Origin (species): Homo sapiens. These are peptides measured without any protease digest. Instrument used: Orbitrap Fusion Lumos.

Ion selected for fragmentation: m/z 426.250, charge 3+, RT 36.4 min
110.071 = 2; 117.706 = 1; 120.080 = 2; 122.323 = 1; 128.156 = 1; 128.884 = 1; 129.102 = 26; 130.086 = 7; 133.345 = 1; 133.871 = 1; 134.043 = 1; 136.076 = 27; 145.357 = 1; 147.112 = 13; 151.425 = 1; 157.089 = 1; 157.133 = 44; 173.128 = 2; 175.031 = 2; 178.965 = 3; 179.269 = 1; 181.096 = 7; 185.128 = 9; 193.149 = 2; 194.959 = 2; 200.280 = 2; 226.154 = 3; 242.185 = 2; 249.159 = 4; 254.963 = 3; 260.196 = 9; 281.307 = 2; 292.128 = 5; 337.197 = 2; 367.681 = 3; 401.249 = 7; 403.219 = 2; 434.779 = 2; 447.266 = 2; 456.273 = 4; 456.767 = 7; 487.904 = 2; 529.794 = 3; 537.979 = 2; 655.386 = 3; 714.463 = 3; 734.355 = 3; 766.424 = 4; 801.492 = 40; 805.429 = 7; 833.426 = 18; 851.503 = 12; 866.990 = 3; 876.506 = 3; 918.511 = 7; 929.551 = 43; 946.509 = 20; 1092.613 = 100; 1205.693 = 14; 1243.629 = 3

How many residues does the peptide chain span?
Peptide length = 11 residues.

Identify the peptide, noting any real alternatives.
ALYQSQRAVLK, probability 99%

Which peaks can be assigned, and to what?
y1-H2O = 129.10, y1-NH3 = 130.09, immonium Y = 136.08, y1 = 147.11, a2 = 157.13, b2 = 185.13, y2-H2O = 242.19, y2 = 260.20, int. YQ = 292.13, y7++ = 401.25, y8-H2O++ = 456.27, y8-NH3++ = 456.77, y6 = 714.46, y7 = 801.49, y8 = 929.55, y9 = 1092.61, y10 = 1205.69

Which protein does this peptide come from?
Golgin subfamily A member 2 (GOLGA2, Q08379), residues 848 to 858.